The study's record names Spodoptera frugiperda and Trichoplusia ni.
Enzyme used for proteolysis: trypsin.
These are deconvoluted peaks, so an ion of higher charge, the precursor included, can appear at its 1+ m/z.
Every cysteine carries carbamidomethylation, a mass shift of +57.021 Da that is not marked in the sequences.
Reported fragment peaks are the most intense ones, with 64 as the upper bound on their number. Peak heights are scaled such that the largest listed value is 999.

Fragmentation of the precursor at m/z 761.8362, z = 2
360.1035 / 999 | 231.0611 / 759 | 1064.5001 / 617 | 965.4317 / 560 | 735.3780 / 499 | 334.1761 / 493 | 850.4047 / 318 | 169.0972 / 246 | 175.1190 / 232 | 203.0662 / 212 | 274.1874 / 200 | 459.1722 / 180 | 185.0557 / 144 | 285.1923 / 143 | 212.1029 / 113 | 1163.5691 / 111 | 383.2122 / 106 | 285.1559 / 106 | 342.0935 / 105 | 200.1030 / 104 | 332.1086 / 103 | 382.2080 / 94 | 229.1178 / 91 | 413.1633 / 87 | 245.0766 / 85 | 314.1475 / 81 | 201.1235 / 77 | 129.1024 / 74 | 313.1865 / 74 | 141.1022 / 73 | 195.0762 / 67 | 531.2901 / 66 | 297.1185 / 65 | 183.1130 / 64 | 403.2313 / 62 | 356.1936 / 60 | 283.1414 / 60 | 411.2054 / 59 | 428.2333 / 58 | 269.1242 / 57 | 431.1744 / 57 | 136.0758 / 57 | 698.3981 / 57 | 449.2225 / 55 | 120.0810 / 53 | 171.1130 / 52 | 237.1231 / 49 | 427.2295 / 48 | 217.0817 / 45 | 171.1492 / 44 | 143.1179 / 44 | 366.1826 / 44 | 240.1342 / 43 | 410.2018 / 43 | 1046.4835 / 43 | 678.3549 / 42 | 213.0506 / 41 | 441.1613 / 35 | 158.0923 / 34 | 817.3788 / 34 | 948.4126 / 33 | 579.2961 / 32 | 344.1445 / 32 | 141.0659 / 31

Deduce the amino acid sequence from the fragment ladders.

The neutral mass calculated from the precursor m/z 761.8362 and charge 2+ is 1521.658 Da.

Reading from the C-terminal end, the y series starts at water plus a proton (19.018):
y1 175.1190: +156.1012 = R
y2 274.1874: +99.0684 = V
y3 403.2313: +129.0439 = E
y4 531.2901: +128.0588 = Q
y5 678.3549: +147.0648 = F
y6 735.3780: +57.0231 = G
y7 850.4047: +115.0267 = D
y8 965.4317: +115.0270 = D
y9 1064.5001: +99.0684 = V
y10 1163.5691: +99.0690 = V
Difference between MH+ and the last y ion: 359.10 = a gap, not read here

b series, reading in from the N-terminus, initial value a proton (1.007):
b2 231.0611: +230.0538 = maybe D + D
b3 360.1035: +129.0424 = E
b4 459.1722: +99.0687 = V

Combined: <gap 230.0538>EVVDDGFQEVR. These steps give only the mass of each gap.

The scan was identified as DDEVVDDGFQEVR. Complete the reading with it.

230.0538: DD, 230.054 by calculation
Total: 1521.658 Da calculated, 1521.658 Da from the precursor.

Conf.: 99%
Assigned peaks: 120.0810 imm F | 158.0923 y1-NH3 | 175.1190 y1 | 201.1235 internal EV-CO | 203.0662 a2 | 213.0506 b2-H2O | 217.0817 internal DE-CO | 229.1178 internal EV | 231.0611 b2 | 245.0766 internal DE | 274.1874 y2 | 332.1086 a3 | 342.0935 b3-H2O | 344.1445 internal DEV | 360.1035 b3 | 403.2313 y3 | 431.1744 a4 | 441.1613 b4-H2O | 459.1722 b4 | 531.2901 y4 | 678.3549 y5 | 735.3780 y6 | 850.4047 y7 | 948.4126 y8-NH3 | 965.4317 y8 | 1046.4835 y9-H2O | 1064.5001 y9 | 1163.5691 y10